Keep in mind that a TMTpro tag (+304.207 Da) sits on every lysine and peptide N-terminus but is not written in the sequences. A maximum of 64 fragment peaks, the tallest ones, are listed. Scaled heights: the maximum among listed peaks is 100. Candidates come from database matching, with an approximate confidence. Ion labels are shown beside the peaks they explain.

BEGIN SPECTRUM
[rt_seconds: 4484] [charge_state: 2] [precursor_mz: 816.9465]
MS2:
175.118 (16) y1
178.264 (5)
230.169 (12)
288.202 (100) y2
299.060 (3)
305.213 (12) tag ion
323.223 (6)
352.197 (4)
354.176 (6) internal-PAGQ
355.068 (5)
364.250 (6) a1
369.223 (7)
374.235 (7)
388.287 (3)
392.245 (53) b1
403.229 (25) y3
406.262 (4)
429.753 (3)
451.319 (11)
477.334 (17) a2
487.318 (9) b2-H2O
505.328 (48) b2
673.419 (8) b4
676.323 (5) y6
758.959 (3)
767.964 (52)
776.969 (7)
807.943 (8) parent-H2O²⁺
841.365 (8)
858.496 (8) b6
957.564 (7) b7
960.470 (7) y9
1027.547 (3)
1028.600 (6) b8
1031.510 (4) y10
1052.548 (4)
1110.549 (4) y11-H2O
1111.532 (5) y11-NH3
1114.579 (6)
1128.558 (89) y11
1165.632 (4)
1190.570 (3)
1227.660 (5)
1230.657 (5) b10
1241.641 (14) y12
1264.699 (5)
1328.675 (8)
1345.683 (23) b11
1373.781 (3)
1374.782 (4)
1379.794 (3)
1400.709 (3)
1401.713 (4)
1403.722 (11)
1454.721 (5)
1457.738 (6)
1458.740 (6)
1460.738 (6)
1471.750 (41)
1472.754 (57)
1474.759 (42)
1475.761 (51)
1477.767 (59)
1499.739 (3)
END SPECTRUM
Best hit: SIPAGQVASDDLR
Estimated probability: 99%
Mods: only the fixed ones
Elemental formula: C63[13C]7H118N18[15N]2O24
Precursor error: -1.2 ppm
Matched intensity: 50%
Bond coverage: 10 of 12
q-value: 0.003
Precursor neutral mass: 1631.878 Da
Order not fixed by the main ion series: G5-Q6, S9-D10

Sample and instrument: Enzymatic digestion was performed using trypsin. Spectra were acquired by HCD fragmentation.